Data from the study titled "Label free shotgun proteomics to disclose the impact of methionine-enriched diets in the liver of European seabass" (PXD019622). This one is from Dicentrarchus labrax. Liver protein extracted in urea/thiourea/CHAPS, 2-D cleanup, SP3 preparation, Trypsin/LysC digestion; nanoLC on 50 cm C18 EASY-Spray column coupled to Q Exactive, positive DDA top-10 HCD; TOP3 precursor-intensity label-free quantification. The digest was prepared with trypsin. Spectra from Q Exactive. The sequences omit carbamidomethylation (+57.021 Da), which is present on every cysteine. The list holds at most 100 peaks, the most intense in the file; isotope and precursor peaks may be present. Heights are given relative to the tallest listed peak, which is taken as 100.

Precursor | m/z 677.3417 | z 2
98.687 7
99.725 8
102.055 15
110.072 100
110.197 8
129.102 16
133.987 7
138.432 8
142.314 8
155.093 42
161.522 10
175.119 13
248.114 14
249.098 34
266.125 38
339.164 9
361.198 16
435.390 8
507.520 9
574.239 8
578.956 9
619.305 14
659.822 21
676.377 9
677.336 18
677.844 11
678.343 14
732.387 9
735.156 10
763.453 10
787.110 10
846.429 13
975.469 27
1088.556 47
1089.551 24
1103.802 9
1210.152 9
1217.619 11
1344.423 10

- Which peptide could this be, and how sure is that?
  HQLENLEESVR (confident)

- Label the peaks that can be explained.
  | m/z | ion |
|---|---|
| 102.055 | imm E |
| 110.072 | imm H |
| 175.119 | y1 |
| 248.114 | b2-18 |
| 249.098 | b2-17 |
| 266.125 | b2 |
| 361.198 | b3-18 |
| 619.305 | y5 |
| 677.336 | precursor^2 |
| 677.844 | precursor^2 M+1 |
| 678.343 | precursor^2 M+2 |
| 732.387 | y6 |
| 846.429 | y7 |
| 975.469 | y8 |
| 1088.556 | y9 |
| 1089.551 | y9 M+1 |

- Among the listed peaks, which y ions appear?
  y1, y5, y6, y7, y8 and y9.

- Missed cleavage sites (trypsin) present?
  None.

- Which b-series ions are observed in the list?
  b2.